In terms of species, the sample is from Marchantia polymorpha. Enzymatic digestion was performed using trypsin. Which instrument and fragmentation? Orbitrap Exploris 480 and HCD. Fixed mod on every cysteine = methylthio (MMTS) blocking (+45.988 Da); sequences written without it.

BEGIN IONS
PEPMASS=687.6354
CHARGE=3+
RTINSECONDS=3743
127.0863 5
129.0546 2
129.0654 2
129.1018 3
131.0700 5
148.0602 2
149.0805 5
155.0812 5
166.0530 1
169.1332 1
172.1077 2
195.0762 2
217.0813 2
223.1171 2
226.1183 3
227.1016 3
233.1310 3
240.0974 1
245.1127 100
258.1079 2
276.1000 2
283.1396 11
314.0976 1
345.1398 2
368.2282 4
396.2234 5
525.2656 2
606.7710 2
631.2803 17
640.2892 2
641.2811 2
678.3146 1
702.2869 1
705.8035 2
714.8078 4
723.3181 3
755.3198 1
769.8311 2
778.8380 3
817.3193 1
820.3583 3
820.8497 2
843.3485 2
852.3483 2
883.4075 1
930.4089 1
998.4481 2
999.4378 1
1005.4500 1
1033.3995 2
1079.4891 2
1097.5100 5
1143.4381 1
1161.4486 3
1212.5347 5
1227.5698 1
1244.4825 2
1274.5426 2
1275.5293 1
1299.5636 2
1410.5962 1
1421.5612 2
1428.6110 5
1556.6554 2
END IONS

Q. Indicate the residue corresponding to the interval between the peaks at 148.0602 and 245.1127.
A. The observed gap, 97.0525, agrees with the residue mass of proline (P), 97.0528.

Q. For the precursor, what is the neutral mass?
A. The value is 2059.884 Da, the product of (m/z − 1.00728) and 3.

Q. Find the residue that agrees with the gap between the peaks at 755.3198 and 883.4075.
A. Taking the difference yields 128.0877, in agreement with lysine (K), residue mass 128.0950.

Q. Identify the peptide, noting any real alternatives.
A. {"GPQIEDDKDVDSEQM(+15.99)IPE": "high"}

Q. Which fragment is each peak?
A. y1+ +E 148.0602, y2+ +P 245.1127, b2+ +GP 155.0812, b3+ +Q 283.1396, b4+ +I 396.2234, b5+ +E 525.2656, b6+ +D 640.2892, b7+ +D 755.3198, b8+ +K 883.4075, b9+ +D 998.4481, b10+ +V 1097.5100, b11+ +D 1212.5347, b11++ 606.7710, b12+ +S 1299.5636, b13+ +E 1428.6110, b13++ 714.8078, b14+ +Q 1556.6554, b14++ 778.8380, b15++ +M(+15.99) 852.3483, y2-H2O+ 227.1016, y10-NH3+ 1161.4486, b10-H2O+ 1079.4891, b12-H2O++ 641.2811, b13-H2O+ 1410.5962, b13-H2O++ 705.8035, b14-H2O++ 769.8311, b15-H2O++ 843.3485, a2+ 127.0863, a4+ 368.2282, int. SE 217.0813, int. PQ 226.1183, int. EQ-H2O 240.0974, int. EQ 258.1079, int. QM(+15.99) 276.1000, int. SEQ 345.1398

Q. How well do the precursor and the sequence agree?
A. Error in ppm: -2.3 (calculated m/z 687.6370).

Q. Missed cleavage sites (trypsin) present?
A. The enzyme failed to cut after K8, giving a count of 1.

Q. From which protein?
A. T-complex protein 1 subunit gamma (Mp_7g14360, A0AAF6BZI4), residues 539 to 556; the same sequence is also encoded elsewhere (other genes: 1).